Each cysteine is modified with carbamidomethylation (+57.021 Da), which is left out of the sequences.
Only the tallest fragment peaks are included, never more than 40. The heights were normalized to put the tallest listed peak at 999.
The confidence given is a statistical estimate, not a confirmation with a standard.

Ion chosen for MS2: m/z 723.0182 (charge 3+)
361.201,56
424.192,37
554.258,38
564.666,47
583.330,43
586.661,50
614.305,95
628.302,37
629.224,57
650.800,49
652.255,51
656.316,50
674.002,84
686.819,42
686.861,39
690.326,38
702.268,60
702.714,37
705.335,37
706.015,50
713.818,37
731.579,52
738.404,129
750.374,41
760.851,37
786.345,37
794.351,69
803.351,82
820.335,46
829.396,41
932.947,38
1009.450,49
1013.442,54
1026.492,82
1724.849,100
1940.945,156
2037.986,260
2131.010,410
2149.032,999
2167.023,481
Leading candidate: EPTGGINKDDISSDHGFLHK
Confidence in the match: 0.90
Mods: none
Formula: C93H143N27O33
Theoretical neutral mass: 2166.0342 Da
Error: -0.6 ppm
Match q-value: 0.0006
Neutral mass: 2166.033 Da
Order not shown by the fragments: T3-D9, D10-S12, S13-D14, H15-K20
Peaks accounted for:
m/z 614.305: b12++
m/z 628.302: y11++
m/z 738.404: y6
m/z 803.351: b16-H2O++
m/z 1009.450: b10-H2O
m/z 1940.945: y18
m/z 2037.986: y19

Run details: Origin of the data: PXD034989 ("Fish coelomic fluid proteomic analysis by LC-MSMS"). Digestion enzyme: trypsin. The instrument used was timsTOF Pro.